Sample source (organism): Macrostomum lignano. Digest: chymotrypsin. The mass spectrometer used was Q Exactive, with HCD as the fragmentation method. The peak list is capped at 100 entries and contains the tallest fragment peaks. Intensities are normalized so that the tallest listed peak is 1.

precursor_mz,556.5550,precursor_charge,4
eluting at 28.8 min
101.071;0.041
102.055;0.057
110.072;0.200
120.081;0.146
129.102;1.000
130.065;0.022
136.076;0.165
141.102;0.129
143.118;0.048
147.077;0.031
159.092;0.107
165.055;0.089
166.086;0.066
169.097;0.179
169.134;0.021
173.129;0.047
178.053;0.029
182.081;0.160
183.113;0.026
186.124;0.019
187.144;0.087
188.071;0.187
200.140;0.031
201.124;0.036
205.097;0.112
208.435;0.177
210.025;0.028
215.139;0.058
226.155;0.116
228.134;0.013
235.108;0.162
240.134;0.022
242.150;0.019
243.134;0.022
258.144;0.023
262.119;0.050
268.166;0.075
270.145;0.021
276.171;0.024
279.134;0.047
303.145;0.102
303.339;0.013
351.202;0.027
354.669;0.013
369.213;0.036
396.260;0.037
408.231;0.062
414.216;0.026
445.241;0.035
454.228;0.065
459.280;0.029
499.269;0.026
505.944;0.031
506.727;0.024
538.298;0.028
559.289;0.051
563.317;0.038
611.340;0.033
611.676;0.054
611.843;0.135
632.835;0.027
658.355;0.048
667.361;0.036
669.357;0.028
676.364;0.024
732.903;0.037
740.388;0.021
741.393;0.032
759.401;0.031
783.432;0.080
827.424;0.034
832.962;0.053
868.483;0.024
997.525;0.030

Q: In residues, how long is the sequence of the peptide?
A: Peptide length = 21 residues.

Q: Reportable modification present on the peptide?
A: None to report.

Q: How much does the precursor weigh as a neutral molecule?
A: Computed: 2222.191 Da. Method: (m/z − 1.00728) × 4.

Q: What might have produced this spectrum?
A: {"DFKPAVTIEPKGISASKKSGY": "confident"}

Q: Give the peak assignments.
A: 102.055 = imm E | 120.081 = imm F | 136.076 = imm Y | 182.081 = y1 | 235.108 = a2 | 240.134 = int. GIS-H2O | 258.144 = int. GIS | 268.166 = int. PAV | 369.213 = int. PAVT | 396.260 = int. KPAV | 408.231 = y12+++ | 414.216 = y8++ | 454.228 = y4 | 499.269 = y10++ | 559.289 = b5 | 563.317 = y11++ | 611.340 = int. PAVTIE | 611.676 = y18+++ | 611.843 = y12++ | 658.355 = b6 | 667.361 = y13-H2O++ | 669.357 = y6 | 676.364 = y13++ | 732.903 = y14++ | 740.388 = y7 | 741.393 = b7-H2O | 759.401 = b7 | 783.432 = y15++ | 827.424 = y8 | 832.962 = y16++ | 868.483 = y17++ | 997.525 = y10

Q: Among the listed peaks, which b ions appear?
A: b5, b6 and b7.

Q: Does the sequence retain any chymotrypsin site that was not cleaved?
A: 1 missed, following F2.